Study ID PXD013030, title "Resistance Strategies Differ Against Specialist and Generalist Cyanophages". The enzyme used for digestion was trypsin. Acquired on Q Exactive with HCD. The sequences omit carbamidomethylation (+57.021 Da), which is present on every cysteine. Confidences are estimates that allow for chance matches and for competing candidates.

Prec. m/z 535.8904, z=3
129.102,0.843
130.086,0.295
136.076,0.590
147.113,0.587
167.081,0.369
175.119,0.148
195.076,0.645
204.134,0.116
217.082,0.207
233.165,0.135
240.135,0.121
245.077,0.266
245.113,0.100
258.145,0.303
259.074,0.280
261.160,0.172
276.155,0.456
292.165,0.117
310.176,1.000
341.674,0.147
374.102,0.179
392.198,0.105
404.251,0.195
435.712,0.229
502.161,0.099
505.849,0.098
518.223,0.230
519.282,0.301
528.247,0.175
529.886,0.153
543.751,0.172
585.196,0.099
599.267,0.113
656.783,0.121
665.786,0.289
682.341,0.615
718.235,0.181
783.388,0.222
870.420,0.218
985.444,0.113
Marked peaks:
129.102	y1-H2O
682.341	y5
136.076	Y immonium
147.113	y1
276.155	y2
258.145	y2-H2O
519.282	y4
130.086	y1-NH3
665.786	y11++
259.074	b2-NH3
245.077	internal DE
435.712	y7++
783.388	y6
870.420	y7
217.082	internal TD
404.251	y3
718.235	b6-H2O
374.102	b3-NH3
543.751	y9++
529.886	precursor-H2O+++
341.674	y5++
656.783	y11-H2O++
985.444	y8
599.267	y10-H2O++
392.198	y6++
502.161	b4-H2O
Peptide candidates:
1. QM(+15.99)DETDSTYDKEK - very strong, 99%
Chemical formula: C64H100N16O30S; Theoretical neutral mass: 1604.6512 Da; Error: -1.1 ppm; Explained intensity: 67%; Bond coverage: 10 of 12; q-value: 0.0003; Measured neutral mass: 1604.649 Da; Residues the ladder does not order: Q1-M2, D3-E4